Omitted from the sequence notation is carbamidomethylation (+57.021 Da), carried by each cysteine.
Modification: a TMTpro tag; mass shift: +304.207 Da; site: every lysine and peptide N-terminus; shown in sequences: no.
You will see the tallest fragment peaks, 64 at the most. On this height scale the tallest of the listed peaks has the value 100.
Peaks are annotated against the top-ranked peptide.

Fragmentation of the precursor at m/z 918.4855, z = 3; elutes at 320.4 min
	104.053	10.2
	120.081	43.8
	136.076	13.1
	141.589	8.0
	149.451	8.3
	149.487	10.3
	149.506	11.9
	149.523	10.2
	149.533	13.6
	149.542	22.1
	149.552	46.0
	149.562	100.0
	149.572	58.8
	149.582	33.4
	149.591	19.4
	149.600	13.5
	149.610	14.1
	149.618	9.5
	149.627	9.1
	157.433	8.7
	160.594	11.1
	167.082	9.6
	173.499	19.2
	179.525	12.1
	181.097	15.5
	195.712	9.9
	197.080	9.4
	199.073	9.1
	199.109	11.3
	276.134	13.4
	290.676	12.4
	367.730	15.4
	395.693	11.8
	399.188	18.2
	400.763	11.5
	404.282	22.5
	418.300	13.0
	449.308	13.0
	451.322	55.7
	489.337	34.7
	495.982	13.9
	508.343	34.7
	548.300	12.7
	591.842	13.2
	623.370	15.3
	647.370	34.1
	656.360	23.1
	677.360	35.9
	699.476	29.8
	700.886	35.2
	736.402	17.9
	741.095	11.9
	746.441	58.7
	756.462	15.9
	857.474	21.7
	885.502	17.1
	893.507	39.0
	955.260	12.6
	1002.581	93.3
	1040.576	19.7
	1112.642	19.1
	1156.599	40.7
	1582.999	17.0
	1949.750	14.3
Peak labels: 451.322 y1 +K | 508.343 y2 +G | 623.370 y3 +D | 857.474 y5 +SF | 1156.599 y8 +PAM | 548.300 b2 +EN | 647.370 b3 +V | 746.441 b4 +V | 893.507 b5 +F | 1040.576 b6 +F | 104.053 imm M | 120.081 imm F
Putative IDs:
1) ENVVFFQQGMLPAMSFDGK	0.99
Mods: only the fixed ones
Calculated monoisotopic mass: 2752.4214 Da
Precursor error: +4.8 ppm
Explained intensity: 27%
Bonds covered: 10 of 18
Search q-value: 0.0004
Observed mass: 2752.435 Da
Order taken from the database: E1-N2, Q7-L11, P12-M14, S15-F16
Looks chimeric with: LAPITSDPTEAAAVGAVEASFK (3+), giving 489.337 b2 | 699.476 b4 | 756.462 y4 | 885.502 y5 | 1002.581 b7

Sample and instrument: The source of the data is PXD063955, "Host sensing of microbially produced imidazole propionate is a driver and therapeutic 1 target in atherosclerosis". Species of origin: Mus musculus. Proteolysis: trypsin. Instrument: Orbitrap Fusion; fragmentation: HCD.